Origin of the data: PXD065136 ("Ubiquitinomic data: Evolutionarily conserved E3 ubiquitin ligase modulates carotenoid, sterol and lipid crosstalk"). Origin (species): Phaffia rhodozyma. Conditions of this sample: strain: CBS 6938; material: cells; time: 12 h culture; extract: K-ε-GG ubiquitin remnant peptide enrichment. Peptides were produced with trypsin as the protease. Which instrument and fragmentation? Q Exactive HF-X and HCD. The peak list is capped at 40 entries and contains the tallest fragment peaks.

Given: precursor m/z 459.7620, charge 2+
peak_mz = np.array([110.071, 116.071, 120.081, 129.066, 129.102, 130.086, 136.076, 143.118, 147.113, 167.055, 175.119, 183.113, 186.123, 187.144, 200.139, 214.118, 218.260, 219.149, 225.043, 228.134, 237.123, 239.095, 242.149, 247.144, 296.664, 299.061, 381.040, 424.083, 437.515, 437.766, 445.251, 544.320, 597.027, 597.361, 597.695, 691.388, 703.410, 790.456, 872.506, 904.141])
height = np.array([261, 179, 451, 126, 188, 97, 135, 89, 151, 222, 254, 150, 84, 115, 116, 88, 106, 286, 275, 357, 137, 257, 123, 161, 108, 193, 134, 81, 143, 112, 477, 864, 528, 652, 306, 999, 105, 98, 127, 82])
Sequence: GAVFVNVGR
Reliability: almost certain
Mods: none | Elemental formula: C41H67N13O11 | Theoretical neutral mass: 917.5083 Da | Mass error: +1.2 ppm | Intensity explained: 40% | Bond coverage: 5 of 8 | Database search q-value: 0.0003 | Protein: D-3-phosphoglycerate dehydrogenase, D-isomer-specific 2-hydroxy acid dehydrogenase superfamily (A0A0F7SSJ9) | Precursor neutral mass: 917.509 Da | Order not shown by the fragments: G1-A2, N6-G8
Ion assignments:
* 120.081 = imm F
* 129.066 = b2
* 175.119 = y1
* 200.139 = a3
* 228.134 = b3
* 445.251 = y4
* 544.320 = y5
* 691.388 = y6
* 790.456 = y7